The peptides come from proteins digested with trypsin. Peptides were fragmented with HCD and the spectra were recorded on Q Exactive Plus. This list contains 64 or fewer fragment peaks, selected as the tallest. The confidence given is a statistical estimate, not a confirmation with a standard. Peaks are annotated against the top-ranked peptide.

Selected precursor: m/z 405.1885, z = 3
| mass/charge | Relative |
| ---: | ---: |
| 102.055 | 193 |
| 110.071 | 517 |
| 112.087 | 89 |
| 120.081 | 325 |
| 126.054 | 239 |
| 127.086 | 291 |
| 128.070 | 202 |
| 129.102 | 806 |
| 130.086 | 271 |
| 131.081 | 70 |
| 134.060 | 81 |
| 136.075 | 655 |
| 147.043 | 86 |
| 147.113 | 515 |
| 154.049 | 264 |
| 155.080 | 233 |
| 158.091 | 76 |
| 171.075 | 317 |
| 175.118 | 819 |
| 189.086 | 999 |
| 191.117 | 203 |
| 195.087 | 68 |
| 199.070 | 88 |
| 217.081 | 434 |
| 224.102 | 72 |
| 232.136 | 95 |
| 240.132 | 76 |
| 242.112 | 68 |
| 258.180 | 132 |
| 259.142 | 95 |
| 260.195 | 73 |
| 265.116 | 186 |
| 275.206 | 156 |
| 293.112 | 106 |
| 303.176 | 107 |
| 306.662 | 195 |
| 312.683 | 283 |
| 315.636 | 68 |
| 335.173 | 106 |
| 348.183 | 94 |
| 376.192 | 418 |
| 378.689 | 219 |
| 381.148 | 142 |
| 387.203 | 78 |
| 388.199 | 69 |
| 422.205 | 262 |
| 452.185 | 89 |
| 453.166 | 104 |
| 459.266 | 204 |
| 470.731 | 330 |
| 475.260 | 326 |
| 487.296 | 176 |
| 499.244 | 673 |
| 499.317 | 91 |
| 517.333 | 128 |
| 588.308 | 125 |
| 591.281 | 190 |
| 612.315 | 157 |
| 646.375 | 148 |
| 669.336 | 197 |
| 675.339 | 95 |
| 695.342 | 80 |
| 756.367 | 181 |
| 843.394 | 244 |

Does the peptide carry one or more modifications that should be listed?
None to report.

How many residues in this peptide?
It contains 13 residues.

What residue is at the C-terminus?
R, that is, arginine.

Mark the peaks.
m/z 102.055: imm. E
m/z 110.071: imm. H
m/z 112.087: imm. R-NH3
m/z 127.086: internal GP-CO
m/z 155.080: internal GP
m/z 158.091: y1-NH3
m/z 175.118: y1
m/z 189.086: a2
m/z 195.087: internal GH
m/z 199.070: b2-H2O
m/z 217.081: b2
m/z 224.102: internal GPS-H2O
m/z 232.136: y2
m/z 242.112: internal GPS
m/z 306.662: y6++
m/z 335.173: y7++
m/z 376.192: y4
m/z 378.689: y8++
m/z 422.205: y9++
m/z 470.731: y10++
m/z 475.260: y5
m/z 499.244: y11++
m/z 612.315: y6
m/z 669.336: y7
m/z 756.367: y8
m/z 843.394: y9

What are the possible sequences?
#1 SEGPSSGHVGSGR (prob. 99%)